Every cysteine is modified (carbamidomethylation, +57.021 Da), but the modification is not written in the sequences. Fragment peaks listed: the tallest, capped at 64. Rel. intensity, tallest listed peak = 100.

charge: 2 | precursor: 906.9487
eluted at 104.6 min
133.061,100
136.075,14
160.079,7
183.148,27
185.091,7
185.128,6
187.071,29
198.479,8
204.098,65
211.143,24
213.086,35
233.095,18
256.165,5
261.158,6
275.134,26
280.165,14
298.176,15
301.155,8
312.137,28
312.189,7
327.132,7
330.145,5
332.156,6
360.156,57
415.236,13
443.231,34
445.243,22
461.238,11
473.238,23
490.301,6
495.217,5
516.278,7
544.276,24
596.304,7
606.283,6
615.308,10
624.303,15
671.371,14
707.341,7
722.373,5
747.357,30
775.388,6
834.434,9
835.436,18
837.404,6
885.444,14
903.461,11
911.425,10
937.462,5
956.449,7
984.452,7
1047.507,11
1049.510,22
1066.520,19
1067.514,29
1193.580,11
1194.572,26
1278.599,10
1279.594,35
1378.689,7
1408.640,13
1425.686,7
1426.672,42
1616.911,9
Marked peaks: y1 +N = 133.061, y2 +A = 204.098, y3 +A = 275.134, y7 = 747.357, b2 +MT = 233.095, b3 +P = 330.145, b4 +L = 443.231, b8 = 903.461, b9 +Y = 1066.520, b11 +PD = 1278.599, b12 +F = 1425.686, y2-NH3 = 187.071, b3-H2O = 312.137, b8-H2O = 885.444, a4 = 415.236, internal IAA = 256.165, internal LPS-H2O = 280.165, internal LPS = 298.176, internal TPL = 312.189, internal PDF = 360.156, internal PSIY = 461.238, internal PDFI = 473.238, internal PDFIA = 544.276, internal PDFIAA = 615.308, internal PSIYY = 624.303, internal PLPSIY = 671.371, Y immonium = 136.075
Interpretation: MTPLPSIYYPDFIAAN (0.99)
Mass error: +1.3 ppm
Share of listed intensity explained: 56%
Bonds covered: 10 of 15
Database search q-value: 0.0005
Protein's organism: Sordaria macrospora
Observed mass: 1811.883 Da
Specificity: one end was not made by the enzyme

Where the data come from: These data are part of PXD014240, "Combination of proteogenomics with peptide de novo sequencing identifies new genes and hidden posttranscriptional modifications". Material from Sordaria macrospora was analysed. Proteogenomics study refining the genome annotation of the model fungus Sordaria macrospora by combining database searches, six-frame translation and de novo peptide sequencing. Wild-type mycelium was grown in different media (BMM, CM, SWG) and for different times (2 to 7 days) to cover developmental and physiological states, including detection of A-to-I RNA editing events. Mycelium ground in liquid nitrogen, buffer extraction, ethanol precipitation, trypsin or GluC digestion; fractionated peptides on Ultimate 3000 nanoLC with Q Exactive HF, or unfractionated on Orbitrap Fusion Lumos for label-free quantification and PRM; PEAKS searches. Experimental condition: strain: R19027 (wild type); genotype: wild type; genome: PRJNA391581; material: mycelium; time: 7 days; medium: BMM liquid medium; method: trypsin digestion, pH 8. The enzyme used for digestion was trypsin.